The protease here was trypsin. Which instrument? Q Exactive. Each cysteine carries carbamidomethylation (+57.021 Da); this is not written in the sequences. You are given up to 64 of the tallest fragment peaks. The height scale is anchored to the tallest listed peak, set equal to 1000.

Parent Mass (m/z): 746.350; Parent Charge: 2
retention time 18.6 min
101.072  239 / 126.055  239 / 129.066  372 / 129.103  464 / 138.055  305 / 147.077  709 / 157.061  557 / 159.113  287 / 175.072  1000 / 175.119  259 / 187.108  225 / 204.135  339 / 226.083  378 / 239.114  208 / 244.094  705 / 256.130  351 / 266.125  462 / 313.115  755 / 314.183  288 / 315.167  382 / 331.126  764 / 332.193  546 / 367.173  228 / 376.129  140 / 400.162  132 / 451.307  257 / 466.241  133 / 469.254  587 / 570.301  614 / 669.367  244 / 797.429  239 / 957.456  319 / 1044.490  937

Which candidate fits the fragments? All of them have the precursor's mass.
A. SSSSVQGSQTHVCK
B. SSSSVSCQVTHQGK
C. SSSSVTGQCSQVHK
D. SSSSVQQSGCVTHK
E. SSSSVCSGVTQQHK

B. Count the b and y ions that match: 2 for A, 9 for B, 2 for C, 2 for D and 3 for E.

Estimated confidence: 99%
Ion assignments: 101.072 is Q immonium; 129.103 is y1-H2O; 147.077 is a2; 157.061 is b2-H2O; 175.072 is b2; 187.108 is y2-NH3; 204.135 is y2; 239.114 is internal TH; 244.094 is b3-H2O; 266.125 is internal HQ; 314.183 is y3-H2O; 315.167 is y3-NH3; 331.126 is b4-H2O; 332.193 is y3; 367.173 is internal THQ; 376.129 is internal SCQ; 466.241 is internal QVTH; 469.254 is y4; 570.301 is y5; 669.367 is y6; 797.429 is y7; 957.456 is y8; 1044.490 is y9